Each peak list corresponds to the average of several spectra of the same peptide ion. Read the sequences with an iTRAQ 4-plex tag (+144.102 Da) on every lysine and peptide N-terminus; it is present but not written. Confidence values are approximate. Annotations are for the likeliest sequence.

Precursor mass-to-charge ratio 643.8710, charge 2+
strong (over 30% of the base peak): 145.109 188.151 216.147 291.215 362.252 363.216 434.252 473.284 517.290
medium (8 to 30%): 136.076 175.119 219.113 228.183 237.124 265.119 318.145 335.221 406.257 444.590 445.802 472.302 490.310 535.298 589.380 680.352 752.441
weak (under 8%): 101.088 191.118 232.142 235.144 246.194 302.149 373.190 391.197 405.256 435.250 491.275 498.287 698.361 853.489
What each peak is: 291.215 [y1 +K]; 362.252 [y2 +A]; 490.310 [y3 +Q]; 589.380 [y4 +V]; 752.441 [y5 +Y]; 853.489 [y6 +T]; 216.147 [b1 +A]; 363.216 [b2 +F]; 434.252 [b3 +A]; 535.298 [b4 +T]; 698.361 [b5 +Y]; 472.302 [y3-18]; 473.284 [y3-17]; 517.290 [b4-18]; 680.352 [b5-18]; 188.151 [a1]; 335.221 [a2]; 406.257 [a3]; 191.118 [internal-FA-28]; 219.113 [internal-FA]; 237.124 [internal-TY-28]; 265.119 [internal-TY]; 391.197 [internal-YVQ]; 136.076 [imm Y]; 145.109 [cleaved tag]; 435.250 [b3 iso1]
First choice: AFATYVQAK
Conf.: 99%
PTMs: only the fixed ones
Elemental formula: C55[13C]6H95N13[15N]2O15
Monoisotopic mass: 1285.7274 Da
Explained intensity: 87%
Source protein: Alpha-glucan phosphorylase 1 (PHS1, Q9LIB2)
Position in protein: 737-745
Species: Arabidopsis thaliana

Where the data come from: Sample species: Arabidopsis thaliana. MS/MS fragmentation: HCD.